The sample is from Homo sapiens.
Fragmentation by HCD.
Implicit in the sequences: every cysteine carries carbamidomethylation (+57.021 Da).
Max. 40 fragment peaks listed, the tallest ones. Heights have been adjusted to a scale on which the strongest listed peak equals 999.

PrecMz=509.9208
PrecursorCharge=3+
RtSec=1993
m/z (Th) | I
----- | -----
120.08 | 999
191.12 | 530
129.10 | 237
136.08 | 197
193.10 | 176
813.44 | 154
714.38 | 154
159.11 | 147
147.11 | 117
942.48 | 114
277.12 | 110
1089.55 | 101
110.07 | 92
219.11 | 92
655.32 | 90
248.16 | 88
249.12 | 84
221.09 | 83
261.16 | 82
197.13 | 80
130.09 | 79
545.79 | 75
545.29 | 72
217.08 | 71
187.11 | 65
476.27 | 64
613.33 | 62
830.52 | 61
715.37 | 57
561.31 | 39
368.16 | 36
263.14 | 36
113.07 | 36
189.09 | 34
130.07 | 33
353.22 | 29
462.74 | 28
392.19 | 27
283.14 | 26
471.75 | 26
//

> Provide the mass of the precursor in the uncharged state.
1526.741 Da, calculated as (m/z − 1.00728) × 3.

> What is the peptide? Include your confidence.
AFGYFEVTHDITK [99%]

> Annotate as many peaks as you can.
110.07 imm H | 120.08 imm F | 129.10 y1-H2O | 130.09 y1-NH3 | 136.08 imm Y | 147.11 y1 | 191.12 a2 | 193.10 internal GY-CO | 219.11 b2 | 221.09 internal GY | 248.16 y2 | 249.12 internal FE-CO | 277.12 internal FE | 368.16 internal FGY | 462.74 y8-H2O²⁺ | 471.75 y8²⁺ | 476.27 y4 | 545.29 y9²⁺ | 545.79 y9²⁺ isotope | 613.33 y5 | 655.32 y11²⁺ | 714.38 y6 | 813.44 y7 | 942.48 y8 | 1089.55 y9

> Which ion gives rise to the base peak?
Assignment for m/z 120.08: imm F, i.e. the immonium ion of phenylalanine.

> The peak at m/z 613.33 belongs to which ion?
mz=613.33; ion=y5; description=the last 5 residues (HDITK), charge 1+

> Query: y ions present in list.
y1, y2, y4, y5, y6, y7, y8, y9 and y11.

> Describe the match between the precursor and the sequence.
0.0 ppm, based on a calculated m/z of 509.9208.